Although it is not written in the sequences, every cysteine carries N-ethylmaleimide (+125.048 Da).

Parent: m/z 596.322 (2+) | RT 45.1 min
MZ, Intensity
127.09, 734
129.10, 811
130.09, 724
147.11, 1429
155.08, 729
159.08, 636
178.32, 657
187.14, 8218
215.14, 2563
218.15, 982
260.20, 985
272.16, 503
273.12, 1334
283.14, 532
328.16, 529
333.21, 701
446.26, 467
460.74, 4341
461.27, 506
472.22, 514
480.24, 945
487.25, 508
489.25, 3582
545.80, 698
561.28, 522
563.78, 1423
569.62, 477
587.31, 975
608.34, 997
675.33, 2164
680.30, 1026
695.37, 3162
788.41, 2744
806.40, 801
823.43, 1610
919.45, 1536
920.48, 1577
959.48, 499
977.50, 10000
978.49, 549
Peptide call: TLGPQSFQSVK
Certainty: 99%
Modifications: none
Molecular formula: C53H86N14O17
Theoretical neutral mass: 1190.6295 Da
Explained intensity: 72%
Precursor neutral mass: 1190.629 Da
Cleavage: one end was not made by the enzyme
Annotation: 127.09 GP-CO internal, 129.10 y1-H2O, 130.09 y1-NH3, 147.11 y1, 155.08 GP internal, 187.14 a2, 215.14 b2, 272.16 b3, 283.14 GPQ internal, 333.21 y3, 460.74 y8(2+), 461.27 y4, 480.24 b5-NH3, 489.25 y9(2+), 545.80 y10(2+), 587.31 prec-H2O(2+), 608.34 y5, 695.37 y6, 806.40 y7-NH3, 823.43 y7, 920.48 y8, 977.50 y9

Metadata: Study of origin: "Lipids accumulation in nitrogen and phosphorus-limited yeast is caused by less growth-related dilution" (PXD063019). Species listed for the study: Yarrowia lipolytica and Rhodotorula toruloides. The sample: strain: IFO0880; material: cells; method: label-free data-dependent acquisition, Orbitrap Fusion Lumos. Digestion: trypsin. Fragmentation method: HCD.